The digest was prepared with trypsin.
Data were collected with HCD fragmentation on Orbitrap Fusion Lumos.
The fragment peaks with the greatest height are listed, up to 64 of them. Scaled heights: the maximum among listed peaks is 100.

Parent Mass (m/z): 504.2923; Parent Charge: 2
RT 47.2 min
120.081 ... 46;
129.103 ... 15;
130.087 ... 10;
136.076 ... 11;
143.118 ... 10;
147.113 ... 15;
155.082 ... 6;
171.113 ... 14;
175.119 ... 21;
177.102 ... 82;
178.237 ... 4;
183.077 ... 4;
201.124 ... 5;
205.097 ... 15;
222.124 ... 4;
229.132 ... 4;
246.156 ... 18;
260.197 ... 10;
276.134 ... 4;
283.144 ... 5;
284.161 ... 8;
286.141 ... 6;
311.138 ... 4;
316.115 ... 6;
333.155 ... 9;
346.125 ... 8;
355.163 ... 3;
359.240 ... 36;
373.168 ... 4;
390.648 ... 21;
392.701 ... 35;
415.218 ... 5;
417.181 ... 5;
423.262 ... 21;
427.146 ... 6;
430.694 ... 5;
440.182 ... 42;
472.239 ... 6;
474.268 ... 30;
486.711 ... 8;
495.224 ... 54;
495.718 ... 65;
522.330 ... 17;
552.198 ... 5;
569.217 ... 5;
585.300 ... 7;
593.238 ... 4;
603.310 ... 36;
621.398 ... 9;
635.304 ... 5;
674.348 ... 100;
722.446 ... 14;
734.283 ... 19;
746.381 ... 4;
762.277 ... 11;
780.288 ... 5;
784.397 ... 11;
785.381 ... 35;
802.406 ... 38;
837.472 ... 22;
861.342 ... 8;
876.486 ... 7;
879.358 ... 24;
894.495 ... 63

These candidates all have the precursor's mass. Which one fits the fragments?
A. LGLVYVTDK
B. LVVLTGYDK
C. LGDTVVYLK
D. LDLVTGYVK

C, peptide LGDTVVYLK. b and y ions with a match: 4 for A, 2 for B, 10 for C and 3 for D.

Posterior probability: 0.99
Fragment annotation:
y1 147.113
y2 260.197
y3 423.262
y4 522.330
y5 621.398
y6 722.446
y7 837.472
y8 894.495
b2 171.113
b3 286.141
y1-H2O 129.103
y1-NH3 130.087
y8-H2O 876.486
a2 143.118
int(DTVV) 415.218
imm(Y) 136.076